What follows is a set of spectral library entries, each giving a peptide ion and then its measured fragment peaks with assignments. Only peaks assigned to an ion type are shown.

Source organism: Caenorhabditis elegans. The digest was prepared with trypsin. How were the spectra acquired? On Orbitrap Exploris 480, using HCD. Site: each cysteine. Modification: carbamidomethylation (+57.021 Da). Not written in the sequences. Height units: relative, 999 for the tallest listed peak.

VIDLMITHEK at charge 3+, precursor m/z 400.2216
(129.102,264) (y1-H2O) / (130.085,99) (y1-NH3) / (147.112,130) (y1) / (185.164,754) (a2)
(201.122,999) (int(ID-CO)) / (213.160,96) (b2) / (217.135,146) (int(LM-CO)) / (229.117,526) (int(ID))
(239.112,96) (int(TH)) / (245.129,71) (int(LM)) / (258.143,62) (y2-H2O) / (276.155,105) (y2)
(328.186,99) (b3) / (334.186,37) (int(ITH-H2O)) / (342.200,71) (int(IDL)) / (352.195,64) (int(ITH))
(360.159,84) (int(DLM)) / (368.156,96) (int(THE)) / (379.693,53) (y6++) / (413.213,212) (y3)
(436.238,59) (y7++) / (441.269,41) (b4) / (481.238,40) (int(ITHE)) / (493.748,40) (y8++)
(514.259,484) (y4) / (609.332,50) (y5-H2O) / (627.343,406) (y5) / (758.384,585) (y6)
(871.464,103) (y7) / (986.493,131) (y8)
Probability correct: 99%

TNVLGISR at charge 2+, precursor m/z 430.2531
(158.091,85) (y1-NH3) / (175.118,690) (y1) / (199.070,98) (b2-NH3) / (216.097,999) (b2)
(315.164,180) (b3) / (432.254,923) (y4) / (545.338,816) (y5) / (644.406,587) (y6)
Probability correct: 95%

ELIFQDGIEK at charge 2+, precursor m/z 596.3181
(120.080,630) (Imm-F) / (129.102,304) (y1-H2O) / (130.086,82) (y1-NH3) / (147.112,214) (y1)
(215.138,830) (a2) / (225.122,119) (b2-H2O) / (233.163,153) (int(IF-CO)) / (243.133,567) (b2)
(258.144,123) (y2-H2O) / (261.158,70) (int(IF)) / (276.155,79) (y2) / (338.205,70) (b3-H2O)
(446.259,150) (y4) / (561.283,425) (y5) / (671.333,103) (y6-H2O) / (672.315,302) (y6-NH3)
(689.343,336) (y6) / (836.412,999) (y7) / (949.493,433) (y8)
Probability correct: 99%